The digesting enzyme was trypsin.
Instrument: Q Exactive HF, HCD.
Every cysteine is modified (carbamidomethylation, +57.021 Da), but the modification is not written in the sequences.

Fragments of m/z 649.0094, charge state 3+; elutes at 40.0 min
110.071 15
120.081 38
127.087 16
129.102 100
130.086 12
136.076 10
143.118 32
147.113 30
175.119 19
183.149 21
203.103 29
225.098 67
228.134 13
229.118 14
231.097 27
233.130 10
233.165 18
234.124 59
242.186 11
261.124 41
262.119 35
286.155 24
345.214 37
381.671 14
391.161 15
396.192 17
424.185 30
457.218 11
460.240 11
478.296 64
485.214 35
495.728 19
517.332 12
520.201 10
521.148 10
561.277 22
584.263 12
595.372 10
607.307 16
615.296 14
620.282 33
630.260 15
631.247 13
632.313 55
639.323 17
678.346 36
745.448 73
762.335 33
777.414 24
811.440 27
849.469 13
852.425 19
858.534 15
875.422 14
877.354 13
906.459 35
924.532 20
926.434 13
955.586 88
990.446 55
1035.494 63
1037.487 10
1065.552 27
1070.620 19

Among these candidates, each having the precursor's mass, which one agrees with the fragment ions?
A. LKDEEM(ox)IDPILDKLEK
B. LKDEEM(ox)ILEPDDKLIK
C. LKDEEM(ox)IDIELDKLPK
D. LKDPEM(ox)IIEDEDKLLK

Answer: A
b and y ions matched to peaks: 15 for A, 8 for B, 12 for C and 4 for D.

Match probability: 0.99
Assignments: y1-H2O 129.102, y8 955.586, y6 745.448, y8²⁺ 478.296, b8 990.446, b6 762.335, y1 147.113, y14²⁺ 852.425, y9 1070.620, b8²⁺ 495.728, y7 858.534, b7 875.422, b6²⁺ 381.671, b5 615.296, y4 517.332, y1-NH3 130.086, b2 242.186
Probably co-isolated: NFEEVAFDPTK/2 at m/z 648.81, with b2 262.119, y3 345.214, b3 391.161, y4 460.240, b4 520.201, y5 607.307, y6 678.346, y7 777.414, y8 906.459, y9 1035.494